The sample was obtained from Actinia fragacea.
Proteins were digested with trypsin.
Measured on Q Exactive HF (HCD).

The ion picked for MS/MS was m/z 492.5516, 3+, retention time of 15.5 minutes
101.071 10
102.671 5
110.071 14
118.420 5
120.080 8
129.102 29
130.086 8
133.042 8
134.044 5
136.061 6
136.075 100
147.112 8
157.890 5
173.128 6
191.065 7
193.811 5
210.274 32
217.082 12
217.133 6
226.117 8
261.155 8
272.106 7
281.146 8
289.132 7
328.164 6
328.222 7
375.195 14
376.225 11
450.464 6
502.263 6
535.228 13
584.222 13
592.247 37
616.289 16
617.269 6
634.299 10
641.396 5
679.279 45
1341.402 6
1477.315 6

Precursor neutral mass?
1474.633 Da, obtained as 3 × (m/z − 1.00728).

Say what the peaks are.
immonium F = 120.080 | y1-H2O = 129.102 | y1-NH3 = 130.086 | a1 = 133.042 | immonium Y = 136.075 | y1 = 147.112 | y2 = 261.155 | b2-NH3 = 272.106 | b2 = 289.132 | y4 = 375.195 | y5 = 535.228 | y6 = 592.247 | b5-H2O = 616.289 | b5-NH3 = 617.269 | b5 = 634.299 | y7 = 679.279

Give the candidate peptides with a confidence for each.
1. C(+57.02)KPFTYSGC(+57.02)GGNK | confident

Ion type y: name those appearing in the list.
y1, y2, y4, y5, y6 and y7.